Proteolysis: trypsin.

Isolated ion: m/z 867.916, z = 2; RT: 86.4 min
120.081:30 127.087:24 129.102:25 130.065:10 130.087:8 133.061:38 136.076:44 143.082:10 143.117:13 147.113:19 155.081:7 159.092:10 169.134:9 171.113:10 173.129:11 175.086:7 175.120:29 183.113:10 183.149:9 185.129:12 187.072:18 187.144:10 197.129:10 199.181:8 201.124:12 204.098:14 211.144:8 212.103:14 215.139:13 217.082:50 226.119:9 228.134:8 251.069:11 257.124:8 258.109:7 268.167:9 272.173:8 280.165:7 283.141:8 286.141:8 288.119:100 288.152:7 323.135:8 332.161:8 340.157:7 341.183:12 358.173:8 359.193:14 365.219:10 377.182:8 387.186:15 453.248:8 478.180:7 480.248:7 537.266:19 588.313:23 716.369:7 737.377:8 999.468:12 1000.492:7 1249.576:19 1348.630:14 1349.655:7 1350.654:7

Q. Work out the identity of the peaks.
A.
y1 +K	147.113
y3 +AF	365.219
y4 +D	480.248
y5 +G	537.266
y7 +SL	737.377
y9 +FD	999.468
y11 +SY	1249.576
y12 +V	1348.630
b2 +TD	217.082
b3 +A	288.119
b4 +V	387.186
y1-H2O	129.102
y1-NH3	130.087
a4	359.193
int. DAV	286.141
imm. F	120.081
imm. Y	136.076

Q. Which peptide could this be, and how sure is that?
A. TDAVVSYFDSLGDAFK
Chance of being right: 0.99

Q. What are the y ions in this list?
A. y1, y3, y4, y5, y7, y9, y11 and y12.

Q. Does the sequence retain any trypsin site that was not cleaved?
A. It has none.

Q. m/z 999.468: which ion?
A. The peak at m/z 999.468 belongs to y9, i.e. the last 9 residues (FDSLGDAFK), charge 1+.

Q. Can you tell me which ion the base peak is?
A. m/z 288.119, ion b3, the first 3 residues (TDA), charge 1+.